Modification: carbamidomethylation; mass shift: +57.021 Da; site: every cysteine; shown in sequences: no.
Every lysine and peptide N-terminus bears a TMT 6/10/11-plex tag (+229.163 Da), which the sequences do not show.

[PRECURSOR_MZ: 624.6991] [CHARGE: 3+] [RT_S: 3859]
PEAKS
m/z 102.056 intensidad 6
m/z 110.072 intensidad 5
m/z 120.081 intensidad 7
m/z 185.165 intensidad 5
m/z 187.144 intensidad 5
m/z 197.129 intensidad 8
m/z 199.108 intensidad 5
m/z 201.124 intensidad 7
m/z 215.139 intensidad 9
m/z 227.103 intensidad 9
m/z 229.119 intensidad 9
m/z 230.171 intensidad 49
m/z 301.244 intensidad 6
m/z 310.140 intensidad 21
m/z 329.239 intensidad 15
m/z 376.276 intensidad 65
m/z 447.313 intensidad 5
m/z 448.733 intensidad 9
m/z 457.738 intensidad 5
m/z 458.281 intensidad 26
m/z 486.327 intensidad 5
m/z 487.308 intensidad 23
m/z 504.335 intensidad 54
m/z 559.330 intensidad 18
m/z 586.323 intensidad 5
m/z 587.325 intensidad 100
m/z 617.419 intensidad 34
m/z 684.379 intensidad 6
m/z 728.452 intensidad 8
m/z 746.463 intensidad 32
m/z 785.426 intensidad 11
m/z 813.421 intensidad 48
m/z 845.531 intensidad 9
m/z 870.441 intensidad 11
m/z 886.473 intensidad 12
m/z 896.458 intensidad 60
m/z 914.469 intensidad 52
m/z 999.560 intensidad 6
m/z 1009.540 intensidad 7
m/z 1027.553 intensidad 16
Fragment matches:
587.325: b3
376.276: y1
896.458: b6-H2O
504.335: y2
914.469: b6
230.171: whole tag
813.421: b5
617.419: y3
746.463: y4
458.281: b2
487.308: y2-NH3
559.330: a3
1027.553: b7
329.239: b1
886.473: a6
785.426: a5
215.139: TL internal
845.531: y5
227.103: EP internal
229.119: VE internal
197.129: TL-H2O internal
728.452: y4-H2O
1009.540: b7-H2O
201.124: VE-CO internal
301.244: a1
684.379: b4
102.056: immonium E
999.560: a7
486.327: y2-H2O
199.108: EP-CO internal
187.144: TL-CO internal
Call: VEEPETLVELQK, probability 99%
PTMs: only the fixed ones | Elemental formula: C78[13C]8H144N16[15N]2O27 | Precursor error: +5.2 ppm | Intensity explained: 91% | Bonds covered: 11 of 11 | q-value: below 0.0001 | Protein match: ATP synthase mitochondrial F1 complex assembly factor 2 (Atpaf2, Q91YY4) | Position in protein: 144-155 | Species: Mus musculus | Observed mass: 1871.075 Da | Stretches of unproven order: none

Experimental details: The sample was obtained from Mus musculus. Sample conditions: material: skeletal muscle. Digestion: trypsin. Data acquired on Q Exactive HF.